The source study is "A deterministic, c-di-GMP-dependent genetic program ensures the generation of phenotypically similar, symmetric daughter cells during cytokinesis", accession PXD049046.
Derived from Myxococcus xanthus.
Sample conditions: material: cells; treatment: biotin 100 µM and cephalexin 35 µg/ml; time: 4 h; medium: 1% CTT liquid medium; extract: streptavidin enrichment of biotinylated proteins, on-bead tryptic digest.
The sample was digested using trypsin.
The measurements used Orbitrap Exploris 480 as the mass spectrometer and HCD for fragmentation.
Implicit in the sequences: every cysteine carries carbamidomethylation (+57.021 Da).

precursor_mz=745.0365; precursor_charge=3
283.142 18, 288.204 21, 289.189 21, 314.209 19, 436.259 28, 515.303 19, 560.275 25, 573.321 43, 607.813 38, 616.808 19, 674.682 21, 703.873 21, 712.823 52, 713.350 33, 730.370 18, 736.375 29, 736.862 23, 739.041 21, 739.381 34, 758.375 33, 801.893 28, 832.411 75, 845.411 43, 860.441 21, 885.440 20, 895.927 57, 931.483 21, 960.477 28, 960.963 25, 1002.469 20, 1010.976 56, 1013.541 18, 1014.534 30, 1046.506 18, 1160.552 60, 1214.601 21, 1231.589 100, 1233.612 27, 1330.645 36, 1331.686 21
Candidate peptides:
- VLTETSSGGAVANDVCVHFAAK [very strong, 99%]
Modifications: only the fixed ones
Elemental formula: C95H153N27O33S
Precursor mass error: +1.4 ppm
Backbone bonds with an ion: 15 of 21
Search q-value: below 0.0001
Order not shown by the fragments: V1-L2, V15-V17, A20-K22
Fragment assignments: 289.189 (y3), 436.259 (y4), 573.321 (y5), 931.483 (y8), 1046.506 (y9), 1160.552 (y10), 1231.589 (y11), 1330.645 (y12), 758.375 (y15++), 801.893 (y16++), 845.411 (y17++), 895.927 (y18++), 1010.976 (y20++), 314.209 (b3), 832.411 (b9), 1002.469 (y20-NH3++), 885.440 (b10-H2O), 739.041 (parent-H2O+++), 739.381 (parent-H2O+++ 13C)